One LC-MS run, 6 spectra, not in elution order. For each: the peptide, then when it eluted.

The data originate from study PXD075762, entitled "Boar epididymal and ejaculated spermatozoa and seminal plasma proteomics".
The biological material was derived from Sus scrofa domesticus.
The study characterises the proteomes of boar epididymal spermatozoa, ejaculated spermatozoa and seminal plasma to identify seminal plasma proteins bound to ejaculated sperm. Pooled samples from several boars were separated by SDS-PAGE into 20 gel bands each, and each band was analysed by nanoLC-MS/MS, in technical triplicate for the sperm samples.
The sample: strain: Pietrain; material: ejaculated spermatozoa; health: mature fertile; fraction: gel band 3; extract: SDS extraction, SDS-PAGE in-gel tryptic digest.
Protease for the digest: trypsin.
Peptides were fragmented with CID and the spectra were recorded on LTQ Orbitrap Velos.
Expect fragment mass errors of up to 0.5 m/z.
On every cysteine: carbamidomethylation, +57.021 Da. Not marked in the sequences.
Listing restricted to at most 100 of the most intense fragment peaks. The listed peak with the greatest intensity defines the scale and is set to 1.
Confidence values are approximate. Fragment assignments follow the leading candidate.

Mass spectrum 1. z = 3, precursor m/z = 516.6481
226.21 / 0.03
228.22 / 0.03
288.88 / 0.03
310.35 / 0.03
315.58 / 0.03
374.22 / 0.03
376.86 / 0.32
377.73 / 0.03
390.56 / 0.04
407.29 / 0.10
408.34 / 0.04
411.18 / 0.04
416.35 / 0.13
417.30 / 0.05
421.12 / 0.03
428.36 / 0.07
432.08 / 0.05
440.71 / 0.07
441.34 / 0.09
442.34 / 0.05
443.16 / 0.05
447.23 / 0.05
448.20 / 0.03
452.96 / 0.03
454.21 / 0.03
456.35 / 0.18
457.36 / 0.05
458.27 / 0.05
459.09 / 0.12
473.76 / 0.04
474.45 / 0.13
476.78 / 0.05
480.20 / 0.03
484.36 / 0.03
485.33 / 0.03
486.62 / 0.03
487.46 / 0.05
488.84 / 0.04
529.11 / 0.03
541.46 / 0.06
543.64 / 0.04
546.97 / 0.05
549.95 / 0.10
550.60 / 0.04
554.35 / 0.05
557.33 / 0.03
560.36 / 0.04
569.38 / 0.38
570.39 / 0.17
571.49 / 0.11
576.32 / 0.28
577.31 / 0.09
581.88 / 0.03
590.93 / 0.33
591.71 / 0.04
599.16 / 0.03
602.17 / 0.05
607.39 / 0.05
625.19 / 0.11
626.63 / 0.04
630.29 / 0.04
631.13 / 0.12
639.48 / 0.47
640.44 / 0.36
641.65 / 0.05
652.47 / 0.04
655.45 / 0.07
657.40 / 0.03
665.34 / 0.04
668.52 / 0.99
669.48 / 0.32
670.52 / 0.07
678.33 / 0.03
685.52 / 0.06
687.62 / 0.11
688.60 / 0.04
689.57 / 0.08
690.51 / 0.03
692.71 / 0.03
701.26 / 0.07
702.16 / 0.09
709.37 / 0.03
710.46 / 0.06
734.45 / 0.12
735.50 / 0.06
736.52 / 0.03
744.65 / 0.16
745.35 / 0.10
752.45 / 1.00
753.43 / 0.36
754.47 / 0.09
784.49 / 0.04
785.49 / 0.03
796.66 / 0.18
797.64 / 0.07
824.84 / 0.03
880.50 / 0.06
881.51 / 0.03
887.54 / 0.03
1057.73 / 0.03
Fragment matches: 407.29: y3, 554.35: y4, 655.45: y5, 752.45: y6, 376.86: y6(2+), 880.50: y7, 456.35: b4, 569.38: b5, 668.52: b6, 796.66: b7, 734.45: y6-H2O, 687.62: y12-H2O(2+), 226.21: b2-H2O, 408.34: y3 M+1, 457.36: b4 M+1, 570.39: b5 M+1, 669.48: b6 M+1, 735.50: y6-H2O M+1, 753.43: y6 M+1, 797.64: b7 M+1, 881.51: y7 M+1
Proposed peptide: RSVLLVKPTFPYK
Conf.: firm
RT (min): 44.4

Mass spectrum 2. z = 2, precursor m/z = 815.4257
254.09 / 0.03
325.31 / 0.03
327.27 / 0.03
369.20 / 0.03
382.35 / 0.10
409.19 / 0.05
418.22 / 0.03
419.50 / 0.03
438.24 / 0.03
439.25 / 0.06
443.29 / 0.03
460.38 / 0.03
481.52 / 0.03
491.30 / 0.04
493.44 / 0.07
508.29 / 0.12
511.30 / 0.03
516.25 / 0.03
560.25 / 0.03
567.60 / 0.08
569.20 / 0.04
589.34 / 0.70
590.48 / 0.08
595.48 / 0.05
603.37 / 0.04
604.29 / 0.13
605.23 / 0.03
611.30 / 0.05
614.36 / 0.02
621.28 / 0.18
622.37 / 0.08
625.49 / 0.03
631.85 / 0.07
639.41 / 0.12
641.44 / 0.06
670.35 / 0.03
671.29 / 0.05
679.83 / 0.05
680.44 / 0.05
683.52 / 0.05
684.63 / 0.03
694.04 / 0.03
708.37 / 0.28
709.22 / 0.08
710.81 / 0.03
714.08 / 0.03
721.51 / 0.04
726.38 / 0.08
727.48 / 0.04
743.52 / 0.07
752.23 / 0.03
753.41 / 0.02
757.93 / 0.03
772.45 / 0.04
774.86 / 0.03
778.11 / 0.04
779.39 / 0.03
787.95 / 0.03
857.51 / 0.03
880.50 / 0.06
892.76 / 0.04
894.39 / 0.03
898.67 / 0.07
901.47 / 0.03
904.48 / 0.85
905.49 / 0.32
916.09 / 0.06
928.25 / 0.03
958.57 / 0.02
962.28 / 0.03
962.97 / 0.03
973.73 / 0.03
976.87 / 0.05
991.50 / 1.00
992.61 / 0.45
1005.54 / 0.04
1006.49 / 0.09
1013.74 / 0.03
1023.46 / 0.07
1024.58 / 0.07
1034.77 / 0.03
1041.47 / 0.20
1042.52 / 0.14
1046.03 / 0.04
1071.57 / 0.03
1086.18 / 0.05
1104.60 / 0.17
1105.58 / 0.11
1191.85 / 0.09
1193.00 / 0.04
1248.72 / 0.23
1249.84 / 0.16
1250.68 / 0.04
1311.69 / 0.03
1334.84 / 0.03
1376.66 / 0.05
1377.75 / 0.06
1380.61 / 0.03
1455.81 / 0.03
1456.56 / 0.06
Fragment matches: 589.34: y5, 904.48: y8, 991.50: y9, 1104.60: y10, 1248.72: y12, 1376.66: y13, 254.09: b3, 382.35: b4, 439.25: b5, 639.41: b7, 726.38: b8, 1041.47: b11, 1455.81: b15, 418.22: y3-NH3, 508.29: b6-H2O, 621.28: b7-H2O, 708.37: b8-H2O, 1023.46: b11-H2O, 1024.58: b11-NH3, 611.30: a7, 590.48: y5 M+1, 709.22: b8-H2O M+1, 727.48: b8 M+1, 905.49: y8 M+1, 992.61: y9 M+1, 1042.52: b11 M+1, 1105.58: y10 M+1, 1249.84: y12 M+1
Proposed peptide: GPVQGSISPSMPGFLR
Conf.: firm
RT (min): 63.3

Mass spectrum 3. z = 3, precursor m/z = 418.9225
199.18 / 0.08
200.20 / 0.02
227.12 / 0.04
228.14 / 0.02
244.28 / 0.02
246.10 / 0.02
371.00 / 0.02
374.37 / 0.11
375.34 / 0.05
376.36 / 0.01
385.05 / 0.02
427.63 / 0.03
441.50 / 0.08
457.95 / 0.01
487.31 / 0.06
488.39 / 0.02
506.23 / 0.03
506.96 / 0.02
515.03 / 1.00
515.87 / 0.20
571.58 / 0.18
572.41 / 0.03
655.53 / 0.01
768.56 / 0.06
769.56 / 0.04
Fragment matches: 246.10: y2, 374.37: y3, 487.31: y4, 515.03: y9(2+), 571.58: y10(2+), 227.12: b2, 768.56: b7, 441.50: b8(2+), 199.18: a2, 488.39: y4 M+1, 769.56: b7 M+1
Proposed peptide: LIDKANLIQAR
Conf.: firm
RT (min): 33.7

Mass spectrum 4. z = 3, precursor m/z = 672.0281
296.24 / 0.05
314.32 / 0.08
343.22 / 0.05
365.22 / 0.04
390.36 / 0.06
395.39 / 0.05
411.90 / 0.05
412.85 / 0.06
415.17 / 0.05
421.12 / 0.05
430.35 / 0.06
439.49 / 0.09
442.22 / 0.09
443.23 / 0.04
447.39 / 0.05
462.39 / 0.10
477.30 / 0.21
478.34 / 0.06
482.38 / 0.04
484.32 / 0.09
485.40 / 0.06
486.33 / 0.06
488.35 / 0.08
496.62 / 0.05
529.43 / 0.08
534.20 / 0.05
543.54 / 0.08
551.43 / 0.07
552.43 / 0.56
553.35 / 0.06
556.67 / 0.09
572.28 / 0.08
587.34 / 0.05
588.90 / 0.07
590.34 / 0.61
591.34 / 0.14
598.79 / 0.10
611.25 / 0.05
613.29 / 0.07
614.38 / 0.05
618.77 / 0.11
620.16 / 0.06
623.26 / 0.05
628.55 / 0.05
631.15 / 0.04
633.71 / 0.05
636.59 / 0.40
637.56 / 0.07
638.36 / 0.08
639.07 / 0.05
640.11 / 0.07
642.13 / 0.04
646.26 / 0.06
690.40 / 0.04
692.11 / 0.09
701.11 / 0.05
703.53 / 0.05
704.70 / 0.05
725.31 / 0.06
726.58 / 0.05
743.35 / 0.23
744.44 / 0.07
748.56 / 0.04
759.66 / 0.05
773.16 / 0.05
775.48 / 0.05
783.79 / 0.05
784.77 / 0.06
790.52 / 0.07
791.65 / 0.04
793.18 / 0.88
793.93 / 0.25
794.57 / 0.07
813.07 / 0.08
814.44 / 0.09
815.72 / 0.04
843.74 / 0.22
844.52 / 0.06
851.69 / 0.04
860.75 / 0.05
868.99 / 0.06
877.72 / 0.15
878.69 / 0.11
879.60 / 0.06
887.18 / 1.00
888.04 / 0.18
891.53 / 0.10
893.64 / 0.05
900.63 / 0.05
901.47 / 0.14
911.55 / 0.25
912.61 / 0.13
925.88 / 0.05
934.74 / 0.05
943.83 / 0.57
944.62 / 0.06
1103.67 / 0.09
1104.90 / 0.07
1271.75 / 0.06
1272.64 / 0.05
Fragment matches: 390.36: y3, 477.30: y4, 590.34: y5, 703.53: y6, 790.52: y7, 439.49: y8(2+), 1103.67: y10, 552.43: y10(2+), 1271.75: y12, 636.59: y12(2+), 793.18: y15(2+), 843.74: y16(2+), 887.18: y17(2+), 943.83: y18(2+), 430.35: b4, 743.35: b7, 911.55: b9, 543.54: y10-H2O(2+), 692.11: y13-H2O(2+), 478.34: y4 M+1, 591.34: y5 M+1, 791.65: y7 M+1, 912.61: b9 M+1, 1272.64: y12 M+1
Proposed peptide: KISTPSEPAPESSILSSRK
Conf.: good
RT (min): 33.2

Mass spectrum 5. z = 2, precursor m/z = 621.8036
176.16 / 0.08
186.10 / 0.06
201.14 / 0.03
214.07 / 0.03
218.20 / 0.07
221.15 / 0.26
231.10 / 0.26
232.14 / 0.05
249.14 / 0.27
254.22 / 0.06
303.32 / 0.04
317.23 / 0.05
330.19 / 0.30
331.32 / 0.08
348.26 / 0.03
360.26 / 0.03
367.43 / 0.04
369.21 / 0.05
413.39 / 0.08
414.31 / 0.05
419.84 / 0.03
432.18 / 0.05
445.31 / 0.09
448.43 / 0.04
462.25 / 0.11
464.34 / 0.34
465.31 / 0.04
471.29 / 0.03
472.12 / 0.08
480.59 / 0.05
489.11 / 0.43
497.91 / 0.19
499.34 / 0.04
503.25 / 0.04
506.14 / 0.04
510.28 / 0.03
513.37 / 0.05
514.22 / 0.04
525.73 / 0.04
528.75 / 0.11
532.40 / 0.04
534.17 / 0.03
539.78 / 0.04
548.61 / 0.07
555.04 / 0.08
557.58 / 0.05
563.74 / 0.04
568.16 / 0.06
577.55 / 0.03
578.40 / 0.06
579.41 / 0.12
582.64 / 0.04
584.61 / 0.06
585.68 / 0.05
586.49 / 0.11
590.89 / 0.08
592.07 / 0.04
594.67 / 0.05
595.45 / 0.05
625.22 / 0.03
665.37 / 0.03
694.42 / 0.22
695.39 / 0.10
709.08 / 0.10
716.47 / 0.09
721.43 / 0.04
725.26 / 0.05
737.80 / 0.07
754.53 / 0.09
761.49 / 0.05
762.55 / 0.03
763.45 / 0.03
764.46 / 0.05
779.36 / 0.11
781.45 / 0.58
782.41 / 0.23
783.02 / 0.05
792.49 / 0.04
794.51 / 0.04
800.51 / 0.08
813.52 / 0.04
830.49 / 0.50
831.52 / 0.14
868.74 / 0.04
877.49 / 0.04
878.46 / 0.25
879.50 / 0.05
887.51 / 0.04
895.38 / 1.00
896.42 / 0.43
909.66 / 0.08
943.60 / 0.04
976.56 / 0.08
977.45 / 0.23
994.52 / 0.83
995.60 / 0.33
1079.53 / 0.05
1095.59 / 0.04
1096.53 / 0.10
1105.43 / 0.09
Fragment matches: 317.23: y3, 464.34: y4, 579.41: y5, 694.42: y6, 781.45: y7, 895.38: y8, 994.52: y9, 497.91: y9(2+), 1095.59: y10, 249.14: b2, 348.26: b3, 462.25: b4, 779.36: b7, 1096.53: b10, 877.49: y8-H2O, 878.46: y8-NH3, 976.56: y9-H2O, 977.45: y9-NH3, 231.10: b2-H2O, 330.19: b3-H2O, 445.31: b4-NH3, 1079.53: b10-NH3, 221.15: a2, 465.31: y4 M+1, 695.39: y6 M+1, 782.41: y7 M+1, 879.50: y8-NH3 M+1, 896.42: y8 M+1, 995.60: y9 M+1
Proposed peptide: FTVNSDDFGLK
Conf.: firm
RT (min): 57.0

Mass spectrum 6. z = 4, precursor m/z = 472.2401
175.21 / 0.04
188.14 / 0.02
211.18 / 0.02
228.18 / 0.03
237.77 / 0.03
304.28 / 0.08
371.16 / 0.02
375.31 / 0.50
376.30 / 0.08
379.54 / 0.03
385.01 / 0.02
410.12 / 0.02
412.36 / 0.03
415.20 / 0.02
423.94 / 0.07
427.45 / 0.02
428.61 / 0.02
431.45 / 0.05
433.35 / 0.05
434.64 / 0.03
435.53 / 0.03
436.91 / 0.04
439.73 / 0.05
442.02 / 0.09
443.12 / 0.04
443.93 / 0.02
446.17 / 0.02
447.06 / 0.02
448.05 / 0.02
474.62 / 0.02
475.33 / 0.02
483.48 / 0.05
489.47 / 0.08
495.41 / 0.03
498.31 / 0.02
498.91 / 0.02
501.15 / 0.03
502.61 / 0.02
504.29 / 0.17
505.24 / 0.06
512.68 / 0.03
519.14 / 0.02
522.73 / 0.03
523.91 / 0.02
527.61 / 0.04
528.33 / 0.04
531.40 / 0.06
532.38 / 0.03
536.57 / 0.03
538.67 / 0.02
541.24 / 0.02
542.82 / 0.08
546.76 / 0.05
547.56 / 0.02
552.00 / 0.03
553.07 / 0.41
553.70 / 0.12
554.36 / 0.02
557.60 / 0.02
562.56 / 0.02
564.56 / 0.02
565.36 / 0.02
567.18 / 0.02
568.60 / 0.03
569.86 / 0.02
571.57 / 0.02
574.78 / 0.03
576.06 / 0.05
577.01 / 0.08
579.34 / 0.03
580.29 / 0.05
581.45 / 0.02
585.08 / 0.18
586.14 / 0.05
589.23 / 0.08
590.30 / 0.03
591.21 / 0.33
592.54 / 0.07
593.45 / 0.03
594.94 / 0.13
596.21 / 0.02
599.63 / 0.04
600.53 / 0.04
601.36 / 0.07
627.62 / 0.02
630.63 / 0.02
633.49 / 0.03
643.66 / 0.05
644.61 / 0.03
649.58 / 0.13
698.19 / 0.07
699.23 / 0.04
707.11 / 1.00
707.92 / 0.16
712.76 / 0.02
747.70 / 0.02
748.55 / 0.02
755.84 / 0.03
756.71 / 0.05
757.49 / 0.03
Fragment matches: 175.21: y1, 304.28: y2, 375.31: y3, 589.23: y5, 531.40: b4, 585.08: b10(2+), 649.58: b11(2+), 707.11: b12(2+), 376.30: y3 M+1, 590.30: y5 M+1
Proposed peptide: FLRNPEKPADEDVAER
Conf.: firm
RT (min): 26.6